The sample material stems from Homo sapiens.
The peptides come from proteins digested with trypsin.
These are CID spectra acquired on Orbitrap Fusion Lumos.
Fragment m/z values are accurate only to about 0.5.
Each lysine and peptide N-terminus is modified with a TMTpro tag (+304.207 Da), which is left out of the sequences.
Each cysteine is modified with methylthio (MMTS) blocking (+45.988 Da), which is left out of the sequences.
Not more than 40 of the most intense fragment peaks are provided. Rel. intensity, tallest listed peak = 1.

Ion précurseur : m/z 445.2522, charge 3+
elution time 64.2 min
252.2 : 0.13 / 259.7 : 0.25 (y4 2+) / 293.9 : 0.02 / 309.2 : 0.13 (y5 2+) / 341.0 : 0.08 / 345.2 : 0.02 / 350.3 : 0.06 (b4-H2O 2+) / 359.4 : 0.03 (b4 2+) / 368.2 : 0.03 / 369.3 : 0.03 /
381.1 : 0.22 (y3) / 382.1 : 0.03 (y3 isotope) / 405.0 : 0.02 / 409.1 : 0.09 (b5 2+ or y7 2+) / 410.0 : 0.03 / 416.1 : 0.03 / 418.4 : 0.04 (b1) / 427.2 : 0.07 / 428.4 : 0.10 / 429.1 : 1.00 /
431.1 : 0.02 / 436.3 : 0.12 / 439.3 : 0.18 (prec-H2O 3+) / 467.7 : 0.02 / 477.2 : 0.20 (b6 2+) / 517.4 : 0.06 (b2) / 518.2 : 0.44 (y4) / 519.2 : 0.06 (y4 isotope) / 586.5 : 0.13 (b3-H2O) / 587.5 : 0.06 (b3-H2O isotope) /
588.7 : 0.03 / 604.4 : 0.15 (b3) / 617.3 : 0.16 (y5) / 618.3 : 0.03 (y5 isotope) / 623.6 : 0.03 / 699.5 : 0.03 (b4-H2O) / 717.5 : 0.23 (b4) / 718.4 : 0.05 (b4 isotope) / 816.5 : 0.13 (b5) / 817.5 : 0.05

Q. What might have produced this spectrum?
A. LVSIVHGCR [near certain, 99%]

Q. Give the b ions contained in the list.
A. b1, b2, b3, b4, b5 and b6.